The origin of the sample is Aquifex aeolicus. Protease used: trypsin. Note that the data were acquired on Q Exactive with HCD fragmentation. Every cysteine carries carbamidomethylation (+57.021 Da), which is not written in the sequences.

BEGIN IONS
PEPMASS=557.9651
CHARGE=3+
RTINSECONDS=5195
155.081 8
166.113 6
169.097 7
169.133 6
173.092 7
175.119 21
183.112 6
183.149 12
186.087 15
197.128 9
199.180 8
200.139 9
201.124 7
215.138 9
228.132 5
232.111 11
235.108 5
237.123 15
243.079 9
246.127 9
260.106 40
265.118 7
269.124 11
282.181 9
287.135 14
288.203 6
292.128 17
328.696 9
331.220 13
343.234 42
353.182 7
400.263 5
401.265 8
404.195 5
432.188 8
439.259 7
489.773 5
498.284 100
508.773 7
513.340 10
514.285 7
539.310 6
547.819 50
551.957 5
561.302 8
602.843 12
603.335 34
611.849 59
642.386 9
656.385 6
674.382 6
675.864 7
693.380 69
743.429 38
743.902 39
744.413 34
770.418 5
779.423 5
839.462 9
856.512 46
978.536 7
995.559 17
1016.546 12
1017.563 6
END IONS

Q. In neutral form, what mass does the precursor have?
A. A neutral mass of 1670.873 Da follows from (m/z − 1.00728) × 3.

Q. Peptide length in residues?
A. Residues: 15.

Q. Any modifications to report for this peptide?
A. No modification to report.

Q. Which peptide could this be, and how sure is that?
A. GGATYQVPIEVPERR (high)

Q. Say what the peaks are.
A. y1 +R (175.12); y2 +R (331.22); y2++ (166.11); y5 +VPE (656.39); y5++ (328.70); y8 +PIE (995.56); y8++ (498.28); y9++ +V (547.82); y10++ +Q (611.85); y11++ +Y (693.38); y12++ +T (743.90); y13++ +A (779.42); b3 +GGA (186.09); b4 +T (287.14); y4-H2O (539.31); y8-NH3 (978.54); y8-NH3++ (489.77); y10-H2O++ (602.84); y10-NH3++ (603.34); y13-H2O++ (770.42); b4-H2O (269.12); b5-H2O (432.19); prec-H2O+++ (551.96); AT-H2O internal (155.08); VP-CO internal (169.13); AT internal (173.09); VP internal (197.13); QV-CO internal (200.14); QV internal (228.13); TY-CO internal (237.12); TY internal (265.12); YQ internal (292.13)

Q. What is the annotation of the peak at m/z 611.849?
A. The ion y10++ gives the peak at m/z 611.849; it corresponds to the last 10 residues (QVPIEVPERR), charge 2+.